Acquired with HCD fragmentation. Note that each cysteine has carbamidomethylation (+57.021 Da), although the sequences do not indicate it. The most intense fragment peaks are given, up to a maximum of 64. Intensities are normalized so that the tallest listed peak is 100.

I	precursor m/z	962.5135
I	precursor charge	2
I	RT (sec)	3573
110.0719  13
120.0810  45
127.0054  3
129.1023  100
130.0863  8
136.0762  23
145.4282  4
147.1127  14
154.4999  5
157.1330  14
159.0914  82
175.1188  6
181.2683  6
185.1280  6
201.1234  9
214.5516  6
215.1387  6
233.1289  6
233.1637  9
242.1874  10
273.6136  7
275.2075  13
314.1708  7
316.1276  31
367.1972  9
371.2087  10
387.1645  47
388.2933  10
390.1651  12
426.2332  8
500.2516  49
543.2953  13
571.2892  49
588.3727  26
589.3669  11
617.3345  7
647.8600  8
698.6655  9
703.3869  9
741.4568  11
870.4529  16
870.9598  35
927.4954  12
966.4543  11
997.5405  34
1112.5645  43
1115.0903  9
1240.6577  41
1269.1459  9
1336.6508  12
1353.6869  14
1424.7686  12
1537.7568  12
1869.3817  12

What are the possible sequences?
AIWEAIKDFFDAEIKK [confident]

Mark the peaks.
120.0810 is imm(F), 129.1023 is y(1)-18, 130.0863 is y(1)-17, 147.1127 is y(1), 157.1330 is a(2), 159.0914 is imm(W), 185.1280 is b(2), 242.1874 is internal IK, 275.2075 is y(2), 314.1708 is internal EAI, 316.1276 is internal WE, 371.2087 is b(3), 387.1645 is internal WEA, 388.2933 is y(3), 500.2516 is b(4), 543.2953 is a(5), 571.2892 is b(5), 588.3727 is y(5), 870.4529 is y(14)^2, 927.4954 is b(8), 997.5405 is y(8), 1112.5645 is y(9), 1240.6577 is y(10), 1336.6508 is b(11), 1424.7686 is y(12)